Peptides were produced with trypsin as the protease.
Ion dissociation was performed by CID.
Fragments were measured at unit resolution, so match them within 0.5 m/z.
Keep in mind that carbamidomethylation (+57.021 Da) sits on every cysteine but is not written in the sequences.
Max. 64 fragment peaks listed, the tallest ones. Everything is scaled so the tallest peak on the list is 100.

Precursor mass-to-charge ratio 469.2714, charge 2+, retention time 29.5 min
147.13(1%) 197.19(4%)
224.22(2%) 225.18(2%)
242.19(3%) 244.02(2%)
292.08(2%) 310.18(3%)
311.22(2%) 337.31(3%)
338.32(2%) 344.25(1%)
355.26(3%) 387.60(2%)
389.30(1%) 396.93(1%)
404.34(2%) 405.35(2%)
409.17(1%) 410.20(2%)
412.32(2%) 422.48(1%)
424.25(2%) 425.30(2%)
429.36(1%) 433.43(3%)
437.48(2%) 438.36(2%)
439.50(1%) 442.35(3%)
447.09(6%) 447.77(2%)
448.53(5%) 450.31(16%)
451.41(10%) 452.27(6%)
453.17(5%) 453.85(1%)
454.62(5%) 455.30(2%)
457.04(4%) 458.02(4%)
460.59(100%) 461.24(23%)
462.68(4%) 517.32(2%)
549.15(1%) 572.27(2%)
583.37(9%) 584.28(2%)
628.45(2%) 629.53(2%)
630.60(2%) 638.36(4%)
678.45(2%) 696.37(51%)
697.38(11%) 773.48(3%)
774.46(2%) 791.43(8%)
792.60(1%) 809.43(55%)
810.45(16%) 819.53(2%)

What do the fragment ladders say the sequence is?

For precursor m/z 469.2714 and charge 2+: neutral mass 936.528 Da.

y-ion series, C-terminus onward, starting at 19.018 (water plus a proton):
y2 310.18: +291.16 = a gap consistent with C(+57.02) + M, or K/Q + Y
y? 583.37: +273.19 = a gap consistent with C(+57.02) + L/I, or S + W
y? 696.37: +113.00 = L/I
y? 809.43: +113.06 = L/I
How far from the last y ion to MH+? 128.11 = K/Q

Start at 1.007 (a proton) and follow the b series from the N-terminus:
b2 242.19: +241.18 = a gap consistent with K/Q + L/I
b3 355.26: +113.07 = L/I
b? 628.45: +273.19 = a gap consistent with C(+57.02) + L/I, or S + W
b? 791.43: +162.98 = Y
From: last b ion; to: whole peptide (MH+ - H2O); difference: 128.09 = K/Q

These singly charged ions give only part of the sequence: (K/Q)LL<gap 273.19>Y(K/Q). Mass does not tell L from I, so L stands for either.

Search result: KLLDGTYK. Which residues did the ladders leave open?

273.19 Da is DGT, whose residues add up to 273.096.
The peptide's calculated mass is 936.528 Da.

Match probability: 0.95
Matched peaks: b2-NH3 = 225.18; b2 = 242.19; y2 = 310.18; b3-H2O = 337.31; b3 = 355.26; y7++ = 405.35; a4 = 442.35; y4-H2O = 450.31; precursor-H2O++ = 460.59; precursor-NH3++ = 461.24; y5 = 583.37; y5 isotope = 584.28; b6 = 628.45; y6-H2O = 678.45; y6 = 696.37; y6 isotope = 697.38; b7-H2O = 773.48; b7 = 791.43; b7 isotope = 792.60; y7 = 809.43; y7 isotope = 810.45